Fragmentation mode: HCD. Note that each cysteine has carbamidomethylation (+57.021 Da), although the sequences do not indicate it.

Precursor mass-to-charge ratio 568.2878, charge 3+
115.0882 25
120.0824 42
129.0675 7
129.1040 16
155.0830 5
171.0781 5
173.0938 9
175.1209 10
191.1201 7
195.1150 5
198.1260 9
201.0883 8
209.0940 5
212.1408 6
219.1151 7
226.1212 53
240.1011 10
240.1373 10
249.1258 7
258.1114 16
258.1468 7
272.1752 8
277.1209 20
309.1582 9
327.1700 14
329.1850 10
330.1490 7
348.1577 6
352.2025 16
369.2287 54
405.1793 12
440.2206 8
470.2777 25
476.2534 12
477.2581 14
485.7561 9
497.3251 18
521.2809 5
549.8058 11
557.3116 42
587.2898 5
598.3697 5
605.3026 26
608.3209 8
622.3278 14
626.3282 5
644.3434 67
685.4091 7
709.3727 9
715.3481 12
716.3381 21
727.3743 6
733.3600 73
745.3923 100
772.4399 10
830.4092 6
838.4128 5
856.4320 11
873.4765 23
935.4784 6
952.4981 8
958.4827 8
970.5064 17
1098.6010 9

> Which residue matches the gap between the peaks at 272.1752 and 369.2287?
Peak-to-peak difference 97.0535; matches proline (P), residue mass 97.0528.

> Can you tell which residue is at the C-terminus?
R = arginine.

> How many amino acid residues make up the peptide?
Peptide length = 15 residues.

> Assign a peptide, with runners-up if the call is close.
KEAFEQPQTSSTPPR (0.99)

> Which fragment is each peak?
- Imm-F, 120.0824
- EA-CO internal, 173.0938
- y1, 175.1209
- AF-CO internal, 191.1201
- PP internal, 195.1150
- QP-CO internal, 198.1260
- EA internal, 201.0883
- AF internal, 219.1151
- QP internal, 226.1212
- EQ-H2O internal, 240.1011
- b2-H2O, 240.1373
- FE-CO internal, 249.1258
- EQ internal, 258.1114
- b2, 258.1468
- y2, 272.1752
- FE internal, 277.1209
- PQT-H2O internal, 309.1582
- PQT internal, 327.1700
- b3, 329.1850
- EAF-H2O internal, 330.1490
- EAF internal, 348.1577
- y3-NH3, 352.2025
- y3, 369.2287
- FEQ internal, 405.1793
- y4, 470.2777
- b4, 476.2534
- y9(2+), 485.7561
- y5, 557.3116
- b5-H2O, 587.2898
- b5, 605.3026
- y6-H2O, 626.3282
- y6, 644.3434
- b6-H2O, 715.3481
- y7-H2O, 727.3743
- b6, 733.3600
- y7, 745.3923
- b7, 830.4092
- y8-NH3, 856.4320
- y9-H2O, 952.4981
- b8, 958.4827
- y9, 970.5064